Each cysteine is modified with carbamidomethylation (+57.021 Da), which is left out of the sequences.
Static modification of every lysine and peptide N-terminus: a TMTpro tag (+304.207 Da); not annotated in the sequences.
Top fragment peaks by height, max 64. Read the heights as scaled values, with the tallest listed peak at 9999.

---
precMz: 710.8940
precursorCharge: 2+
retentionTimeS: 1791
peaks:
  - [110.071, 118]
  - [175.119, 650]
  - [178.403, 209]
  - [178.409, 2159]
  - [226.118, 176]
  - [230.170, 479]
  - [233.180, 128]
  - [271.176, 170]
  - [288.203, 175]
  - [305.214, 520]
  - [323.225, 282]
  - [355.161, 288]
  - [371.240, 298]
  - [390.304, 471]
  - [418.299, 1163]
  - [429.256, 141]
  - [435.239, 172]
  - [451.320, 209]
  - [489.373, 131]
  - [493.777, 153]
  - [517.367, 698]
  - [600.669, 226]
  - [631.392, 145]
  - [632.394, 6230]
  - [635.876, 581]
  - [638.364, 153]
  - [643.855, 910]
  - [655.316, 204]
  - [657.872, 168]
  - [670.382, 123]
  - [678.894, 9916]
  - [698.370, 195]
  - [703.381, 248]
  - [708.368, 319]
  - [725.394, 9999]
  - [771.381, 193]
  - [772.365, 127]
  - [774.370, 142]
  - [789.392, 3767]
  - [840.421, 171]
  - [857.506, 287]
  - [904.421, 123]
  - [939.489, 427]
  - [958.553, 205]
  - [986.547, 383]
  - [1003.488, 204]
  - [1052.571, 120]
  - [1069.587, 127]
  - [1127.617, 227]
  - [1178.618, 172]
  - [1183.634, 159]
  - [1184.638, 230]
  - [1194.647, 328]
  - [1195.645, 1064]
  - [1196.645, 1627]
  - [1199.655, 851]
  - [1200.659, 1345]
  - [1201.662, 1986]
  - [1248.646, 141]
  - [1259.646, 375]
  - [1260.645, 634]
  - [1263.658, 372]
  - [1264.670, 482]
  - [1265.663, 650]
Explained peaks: 175.119 [y1], 288.203 [y2], 435.239 [y3], 789.392 [y6], 904.421 [y7], 1003.488 [y8], 418.299 [b1], 517.367 [b2], 632.394 [b3], 857.506 [b5], 986.547 [b6], 271.176 [y2-NH3], 371.240 [y3-CH4SO], 725.394 [y6-CH4SO], 771.381 [y6-H2O], 772.365 [y6-NH3], 840.421 [y7-CH4SO], 939.489 [y8-CH4SO], 1069.587 [b7-CH4SO], 390.304 [a1], 489.373 [a2], 958.553 [a6], 678.894 [precursor-CH4SO++], 355.161 [internal PQE], 305.214 [intact tag]
Peptide matches:
1. LVDPQEM(+15.99)LR (almost certain, 99%)
Mods: oxidation on M7
Molecular formula: C55[13C]7H106N14[15N]2O19S
Calculated mass: 1419.7716 Da
Matched intensity: 67%
From protein: NADPH:adrenodoxin oxidoreductase, mitochondrial (FDXR, P22570)
Measured neutral mass: 1419.773 Da
Order taken from the database: P4-Q5

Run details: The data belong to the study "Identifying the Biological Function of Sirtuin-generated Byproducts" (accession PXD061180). This one is from Homo sapiens. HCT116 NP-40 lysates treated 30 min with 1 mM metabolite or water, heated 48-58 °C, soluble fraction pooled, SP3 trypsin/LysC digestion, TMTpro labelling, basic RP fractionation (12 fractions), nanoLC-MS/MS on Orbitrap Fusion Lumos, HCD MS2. The protease used was trypsin. Run on Orbitrap Fusion Lumos, fragmented with HCD.